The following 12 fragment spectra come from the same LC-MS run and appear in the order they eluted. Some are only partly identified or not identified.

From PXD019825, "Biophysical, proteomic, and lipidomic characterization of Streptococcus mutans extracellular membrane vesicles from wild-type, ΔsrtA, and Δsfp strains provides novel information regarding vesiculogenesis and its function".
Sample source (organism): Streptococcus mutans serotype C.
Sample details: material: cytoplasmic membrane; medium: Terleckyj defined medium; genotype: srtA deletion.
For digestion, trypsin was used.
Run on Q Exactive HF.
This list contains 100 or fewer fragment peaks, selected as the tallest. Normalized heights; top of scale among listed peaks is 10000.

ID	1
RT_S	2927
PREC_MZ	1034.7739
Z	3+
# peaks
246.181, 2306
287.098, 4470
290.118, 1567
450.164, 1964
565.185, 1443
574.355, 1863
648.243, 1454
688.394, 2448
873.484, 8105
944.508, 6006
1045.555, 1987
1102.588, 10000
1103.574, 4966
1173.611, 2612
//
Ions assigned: y11 (1102.588); y8 (873.484); y9 (944.508); b3 (287.098); y12 (1173.611); y6 (688.394); y2 (246.181); y10 (1045.555); b4 (450.164); y5 (574.355); b5 (565.185)
Matches:
1. N[Deamidated]GNYDTGDDASDETASNSNAGTANANSQIVK [fairly high]
Backbone bonds with an ion: 11 of 30
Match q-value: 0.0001

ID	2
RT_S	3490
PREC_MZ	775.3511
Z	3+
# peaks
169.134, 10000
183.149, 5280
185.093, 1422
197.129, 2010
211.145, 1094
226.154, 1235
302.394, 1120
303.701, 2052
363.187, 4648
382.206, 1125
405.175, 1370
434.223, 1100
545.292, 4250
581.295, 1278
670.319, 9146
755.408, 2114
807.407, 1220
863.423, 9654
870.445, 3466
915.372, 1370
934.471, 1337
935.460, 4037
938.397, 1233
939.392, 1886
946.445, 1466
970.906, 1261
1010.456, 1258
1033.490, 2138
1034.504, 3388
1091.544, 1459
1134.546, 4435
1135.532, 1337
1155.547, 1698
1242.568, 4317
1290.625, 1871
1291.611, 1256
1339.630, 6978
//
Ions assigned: y8 (863.423); y3 (363.187); y16++ (915.372); y5 (581.295); y9 (1010.456); y4 (434.223)
Matches:
1. LGPVQYEGN[Deamidated]HSMM[Oxidation]PGQFASEK [medium]
2. LGPVQYEGNHSMM[Oxidation]PGQFASEK as its M+1 isotope [very low]
The 1 Da shift has two readings: isotope or deamidation.

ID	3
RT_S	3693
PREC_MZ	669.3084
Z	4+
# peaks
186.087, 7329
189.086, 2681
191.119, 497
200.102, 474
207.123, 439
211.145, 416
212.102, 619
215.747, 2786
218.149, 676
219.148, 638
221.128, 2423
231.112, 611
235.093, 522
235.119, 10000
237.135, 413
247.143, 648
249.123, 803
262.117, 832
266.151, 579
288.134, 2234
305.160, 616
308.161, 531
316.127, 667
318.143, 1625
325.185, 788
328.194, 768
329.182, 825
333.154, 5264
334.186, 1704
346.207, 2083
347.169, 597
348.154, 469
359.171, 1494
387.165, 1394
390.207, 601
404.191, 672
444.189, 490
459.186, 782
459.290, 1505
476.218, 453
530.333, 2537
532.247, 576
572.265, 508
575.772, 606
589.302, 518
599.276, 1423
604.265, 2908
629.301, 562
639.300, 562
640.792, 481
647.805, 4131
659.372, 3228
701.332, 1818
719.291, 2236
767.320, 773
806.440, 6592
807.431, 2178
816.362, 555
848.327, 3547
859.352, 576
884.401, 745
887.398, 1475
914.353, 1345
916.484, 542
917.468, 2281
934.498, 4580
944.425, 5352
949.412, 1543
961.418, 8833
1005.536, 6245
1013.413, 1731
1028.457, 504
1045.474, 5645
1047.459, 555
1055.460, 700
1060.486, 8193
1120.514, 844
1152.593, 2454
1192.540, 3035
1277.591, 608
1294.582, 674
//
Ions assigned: y8 (961.418); y9 (1060.486); y11++ (647.805); y7 (848.327); y5 (604.265); b2 (189.086); y6 (719.291); int PHV (334.186); b3-H2O (318.143); y10++ (599.276); y15++ (884.401); y11 (1294.582); y4++ (231.112); y3 (347.169); a3 (308.161); y4-NH3 (444.189); b5-H2O (476.218)
Matches:
1. STFTGADNIAMRDPHVIEDE[Methyl]NGDR [very low]

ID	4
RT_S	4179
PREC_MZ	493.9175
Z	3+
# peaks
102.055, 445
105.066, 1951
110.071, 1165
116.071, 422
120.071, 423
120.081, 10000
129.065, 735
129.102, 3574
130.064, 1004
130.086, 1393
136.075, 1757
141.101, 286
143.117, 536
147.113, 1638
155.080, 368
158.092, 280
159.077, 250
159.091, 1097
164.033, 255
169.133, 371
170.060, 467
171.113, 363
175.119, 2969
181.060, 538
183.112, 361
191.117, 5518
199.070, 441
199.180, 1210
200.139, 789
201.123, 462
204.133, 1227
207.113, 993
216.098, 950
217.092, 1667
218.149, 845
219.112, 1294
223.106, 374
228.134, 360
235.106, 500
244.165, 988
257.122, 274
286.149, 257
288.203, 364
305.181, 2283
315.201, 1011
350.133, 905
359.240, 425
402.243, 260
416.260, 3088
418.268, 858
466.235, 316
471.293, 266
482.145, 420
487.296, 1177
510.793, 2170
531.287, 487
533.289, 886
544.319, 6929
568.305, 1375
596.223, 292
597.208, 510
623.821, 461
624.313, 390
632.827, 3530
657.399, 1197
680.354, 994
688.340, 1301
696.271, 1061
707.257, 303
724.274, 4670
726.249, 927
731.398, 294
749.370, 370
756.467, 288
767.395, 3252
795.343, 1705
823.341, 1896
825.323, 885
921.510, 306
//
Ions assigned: y6 (544.319); b6 (724.274); y12++ (632.827); y4 (416.260); y1 (175.119); y10++ (510.793); b7 (823.341); a7 (795.343); y11++ (568.305); y13-NH3++ (688.340); y7 (657.399); y5 (487.296); b2 (216.098); y12-H2O++ (623.821); Imm-E (102.055); b2-NH3 (199.070); y3 (359.240); y12-NH3++ (624.313); y2 (288.203); y8 (756.467); y1-NH3 (158.092); int GAGA (257.122)
Matches:
1. SQEDIEVLGAGALR and a sodium ion in place of a proton (+21.982 Da), position not fixed by the fragments [fairly high]

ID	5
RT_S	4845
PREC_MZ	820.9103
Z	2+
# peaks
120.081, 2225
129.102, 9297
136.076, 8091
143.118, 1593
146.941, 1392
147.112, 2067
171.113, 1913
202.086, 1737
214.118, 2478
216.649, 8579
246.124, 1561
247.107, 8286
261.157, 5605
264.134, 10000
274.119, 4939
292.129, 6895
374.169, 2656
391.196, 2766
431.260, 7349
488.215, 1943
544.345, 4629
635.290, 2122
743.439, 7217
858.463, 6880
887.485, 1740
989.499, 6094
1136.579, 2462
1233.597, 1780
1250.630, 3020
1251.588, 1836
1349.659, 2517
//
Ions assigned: a2 (264.134); y1-H2O (129.102); Imm-Y (136.076); y4 (431.260); y7 (743.439); b2 (292.129); y8 (858.463); y9 (989.499); y2 (261.157); b2-H2O (274.119); y5 (544.345); y11 (1250.630); b3 (391.196); b3-NH3 (374.169); int VN (214.118); y10 (1136.579); Imm-F (120.081); y1 (147.112); b4-NH3 (488.215); int LG (171.113); y11-NH3 (1233.597); int LG-CO (143.118)
Matches:
1. QYVNFMN[Deamidated]AQLGINK [high]
Backbone bonds with an ion: 10 of 13
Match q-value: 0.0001

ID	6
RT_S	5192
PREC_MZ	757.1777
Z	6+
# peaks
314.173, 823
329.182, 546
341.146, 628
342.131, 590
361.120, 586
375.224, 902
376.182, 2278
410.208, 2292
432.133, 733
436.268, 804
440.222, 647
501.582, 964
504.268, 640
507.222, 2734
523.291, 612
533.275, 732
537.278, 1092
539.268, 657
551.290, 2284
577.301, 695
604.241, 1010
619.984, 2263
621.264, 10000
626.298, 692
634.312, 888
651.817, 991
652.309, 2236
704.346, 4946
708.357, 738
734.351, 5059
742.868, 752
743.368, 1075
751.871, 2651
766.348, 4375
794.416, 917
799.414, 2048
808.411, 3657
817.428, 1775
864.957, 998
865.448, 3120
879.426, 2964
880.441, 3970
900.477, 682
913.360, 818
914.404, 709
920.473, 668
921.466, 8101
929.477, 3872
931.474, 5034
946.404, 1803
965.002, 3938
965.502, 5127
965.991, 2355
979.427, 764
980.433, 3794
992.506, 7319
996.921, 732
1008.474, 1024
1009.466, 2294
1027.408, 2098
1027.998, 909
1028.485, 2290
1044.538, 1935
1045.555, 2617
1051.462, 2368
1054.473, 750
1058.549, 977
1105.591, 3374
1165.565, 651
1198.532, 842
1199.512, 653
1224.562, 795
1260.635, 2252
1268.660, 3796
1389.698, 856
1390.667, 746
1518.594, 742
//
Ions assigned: y5 (621.264); b18++ isotope (965.502); y6 (734.351); b18++ (965.002); b17++ (929.477); b15++ (808.411); b8 (865.448); y4 (507.222); b14++ (751.871); b5 (551.290); y3 (376.182); b17+++ (619.984); b15-H2O++ (799.414); y16++ (946.404); b14-NH3++ (743.368); y5-NH3 (604.241); b16++ (864.957); b12++ (651.817); b14+++ (501.582); b7 (794.416); int LEA (314.173); b4 (436.268); y8 (979.427); b14-H2O++ (742.868); y13 (1518.594); b13++ (708.357); int SDND (432.133); b5-H2O (533.275); y17++ (996.921); int PYLHD (626.298); b17-H2O++ (920.473); b15+++ (539.268); b11 (1165.565); int DNM (361.120)
Matches:
1. GIHKN[Deamidated]DKAANDHLSILEAWSDNDTPYLHDDGDNMINMDNK [fairly high]
Backbone bonds with an ion: 20 of 39
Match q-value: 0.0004

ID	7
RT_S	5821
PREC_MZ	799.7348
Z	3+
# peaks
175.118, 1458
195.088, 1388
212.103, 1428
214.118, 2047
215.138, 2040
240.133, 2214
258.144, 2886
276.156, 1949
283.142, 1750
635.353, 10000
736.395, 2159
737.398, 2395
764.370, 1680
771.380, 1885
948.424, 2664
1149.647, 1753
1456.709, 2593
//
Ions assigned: y2-H2O (258.144); b17++ (948.424); y12 (1456.709); y2 (276.156); b7 (771.380); int APN (283.142); y13++ (764.370); b2 (195.088)
Matches:
1. HGQSITFVAPNEMGYLQIIEK with a sodium ion in place of a proton (+21.982 Da) (unlocalised) [low]

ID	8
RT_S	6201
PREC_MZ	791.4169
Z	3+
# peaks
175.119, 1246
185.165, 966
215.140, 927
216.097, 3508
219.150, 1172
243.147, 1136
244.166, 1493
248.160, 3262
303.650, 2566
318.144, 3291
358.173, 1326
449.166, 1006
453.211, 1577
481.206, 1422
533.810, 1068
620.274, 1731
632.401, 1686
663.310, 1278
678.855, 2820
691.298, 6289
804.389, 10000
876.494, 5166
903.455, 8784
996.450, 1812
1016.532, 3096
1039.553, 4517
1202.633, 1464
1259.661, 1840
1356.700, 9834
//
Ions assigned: b7 (804.389); y12 (1356.700); b8 (903.455); b6 (691.298); y8 (876.494); y9 (1039.553); int PGY (318.144); y2 (248.160); b9 (1016.532); y12++ (678.855); y11 (1259.661); b5 (620.274); y6 (632.401); y10 (1202.633); int PGYY (481.206); b3 (358.173); a6 (663.310); b2 (243.147); int DFDA (449.166); int IT (215.140)
Matches:
1. NKDFDAIVIPGYYTE[Methyl]TGLITK [fairly high]
Backbone bonds with an ion: 13 of 20
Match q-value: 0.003

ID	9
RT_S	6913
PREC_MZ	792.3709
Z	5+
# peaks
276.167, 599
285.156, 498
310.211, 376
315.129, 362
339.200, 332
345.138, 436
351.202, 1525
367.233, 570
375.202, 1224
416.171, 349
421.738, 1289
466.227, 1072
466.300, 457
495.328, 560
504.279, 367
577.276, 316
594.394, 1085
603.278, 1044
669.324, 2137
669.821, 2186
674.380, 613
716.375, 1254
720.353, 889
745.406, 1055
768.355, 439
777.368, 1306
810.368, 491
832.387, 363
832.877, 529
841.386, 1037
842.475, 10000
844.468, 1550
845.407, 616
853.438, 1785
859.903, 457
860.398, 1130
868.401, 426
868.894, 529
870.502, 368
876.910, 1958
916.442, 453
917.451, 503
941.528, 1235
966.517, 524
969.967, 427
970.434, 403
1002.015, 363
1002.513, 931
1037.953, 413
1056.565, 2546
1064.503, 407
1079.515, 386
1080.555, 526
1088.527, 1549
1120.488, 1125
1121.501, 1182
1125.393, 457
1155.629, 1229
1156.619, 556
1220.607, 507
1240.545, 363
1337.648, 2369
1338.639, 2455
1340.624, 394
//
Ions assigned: y11 (1337.648); y11++ isotope (669.821); y11++ (669.324); y15++ (876.910); y7 (853.438); y3 (351.202); y6 (716.375); y4 (466.227); y5 (603.278); y14++ (841.386); int PIVG (367.233); y14-NH3++ (832.877); y9 (1080.555); y8 (966.517); b15++ (810.368); int PIVGV (466.300); b16++ (859.903); b10 (1125.393); b17++ (916.442); y13-NH3++ (768.355); int ENT (345.138); y16++ (969.967); y15-NH3++ (868.401); int PIV (310.211); y14-H2O++ (832.387); int AEN (315.129)
Matches:
1. ATGMQ[Deamidated]DEDFEKPIVGVISTWAENTPC[Carbamidomethyl]NIHLHDFGK [medium]

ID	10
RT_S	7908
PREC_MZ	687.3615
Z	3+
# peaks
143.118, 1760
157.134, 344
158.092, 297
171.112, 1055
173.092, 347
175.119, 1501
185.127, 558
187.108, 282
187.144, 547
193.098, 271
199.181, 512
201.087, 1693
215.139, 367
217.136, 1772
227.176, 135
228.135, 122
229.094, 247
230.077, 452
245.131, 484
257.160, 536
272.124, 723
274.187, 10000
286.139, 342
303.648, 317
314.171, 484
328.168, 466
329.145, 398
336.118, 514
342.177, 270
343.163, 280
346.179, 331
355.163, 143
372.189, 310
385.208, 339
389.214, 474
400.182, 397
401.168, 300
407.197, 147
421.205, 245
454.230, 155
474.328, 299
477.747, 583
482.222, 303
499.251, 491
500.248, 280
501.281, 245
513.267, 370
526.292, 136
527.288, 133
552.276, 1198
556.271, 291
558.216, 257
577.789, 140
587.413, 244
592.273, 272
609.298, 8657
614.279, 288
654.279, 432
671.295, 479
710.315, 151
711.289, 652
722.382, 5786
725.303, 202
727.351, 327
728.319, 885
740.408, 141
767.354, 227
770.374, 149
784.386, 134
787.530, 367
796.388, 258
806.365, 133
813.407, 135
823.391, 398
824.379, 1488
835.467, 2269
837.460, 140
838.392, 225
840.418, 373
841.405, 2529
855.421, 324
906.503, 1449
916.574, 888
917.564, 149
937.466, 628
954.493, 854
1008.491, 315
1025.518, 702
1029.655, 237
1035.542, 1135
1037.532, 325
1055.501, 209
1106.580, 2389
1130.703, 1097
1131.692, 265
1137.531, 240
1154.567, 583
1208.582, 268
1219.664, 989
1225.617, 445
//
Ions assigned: y2 (274.187); y5 (609.298); y6 (722.382); b8 (841.405); y10 (1106.580); y7 (835.467); a2 (143.118); int AE (201.087); y1 (175.119); b8-NH3 (824.379); y8 (906.503); y4 (552.276); y9 (1035.542); b2 (171.112); y11 (1219.664); b7 (728.319); b9 (954.493); int AEA (272.124); b10 (1025.518); b7-NH3 (711.289); b9-NH3 (937.466); b11 (1154.567); int IA (185.127); y2-NH3 (257.160); int GYD (336.118); int II-CO (199.181); b5 (499.251); int IAE (314.171); y3 (389.214); int DN (230.077); int VDN (329.145); b8-H2O (823.391); b4 (400.182); int AE-CO (173.092); int IA-CO (157.134); b3 (286.139); int IAEA (385.208); b10-NH3 (1008.491); y3-NH3 (372.189); b5-NH3 (482.222); y1-NH3 (158.092); b6 (614.279); int N[Deamidated]NI (343.163); y5-NH3 (592.273); b12-NH3 (1208.582); b11-NH3 (1137.531); b7-H2O (710.315); int II (227.176); a8 (813.407); int NI (228.135)
Matches:
1. AVDNVN[Deamidated]NIIAEALIGYDVR [fairly high]
2. AVDN[Deamidated]VNNIIAEALIGYDVR [very low]
The site of the modification is ambiguous.
Backbone bonds with an ion: 17 of 18

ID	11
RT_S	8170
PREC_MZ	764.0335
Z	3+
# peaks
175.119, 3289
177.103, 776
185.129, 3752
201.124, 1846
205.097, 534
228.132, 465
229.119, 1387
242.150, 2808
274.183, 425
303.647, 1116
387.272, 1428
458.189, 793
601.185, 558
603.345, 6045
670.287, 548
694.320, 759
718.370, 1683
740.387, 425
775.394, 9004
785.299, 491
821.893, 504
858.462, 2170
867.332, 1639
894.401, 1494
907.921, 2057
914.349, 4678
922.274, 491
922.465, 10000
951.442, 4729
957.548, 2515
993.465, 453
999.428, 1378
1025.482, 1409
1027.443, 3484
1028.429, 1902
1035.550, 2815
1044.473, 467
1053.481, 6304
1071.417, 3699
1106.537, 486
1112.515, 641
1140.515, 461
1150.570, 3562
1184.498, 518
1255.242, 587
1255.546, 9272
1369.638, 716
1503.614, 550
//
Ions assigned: y8 (922.465); b12 (1255.546); y7 (775.394); y19++ (1053.481); y5 (603.345); y17++ (951.442); b9 (914.349); b2 (185.129); y10 (1150.570); b10 (1027.443); y1 (175.119); y9 (1035.550); b3 (242.150); y16++ (907.921); int ID-CO (201.124); y6 (718.370); y3 (387.272); int ID (229.119); int GF-CO (177.103); a11 (1112.515); int GF (205.097); y14++ (821.893); b8 (785.299); y19-H2O++ (1044.473); b11 (1140.515); y2 (274.183)
Matches:
1. ALGFSGDDEIIDIFGDSELVR + a sodium ion in place of a proton (+21.982 Da) (site open) [fairly high]

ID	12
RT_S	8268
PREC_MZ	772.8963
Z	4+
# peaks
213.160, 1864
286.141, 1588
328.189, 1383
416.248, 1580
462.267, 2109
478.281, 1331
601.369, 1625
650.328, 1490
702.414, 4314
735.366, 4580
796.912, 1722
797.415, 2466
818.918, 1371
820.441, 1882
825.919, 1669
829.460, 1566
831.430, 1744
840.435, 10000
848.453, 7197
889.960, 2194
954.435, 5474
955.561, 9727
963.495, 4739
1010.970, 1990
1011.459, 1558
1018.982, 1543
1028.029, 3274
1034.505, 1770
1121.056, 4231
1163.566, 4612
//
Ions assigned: no ion series assigned
Matches: unassigned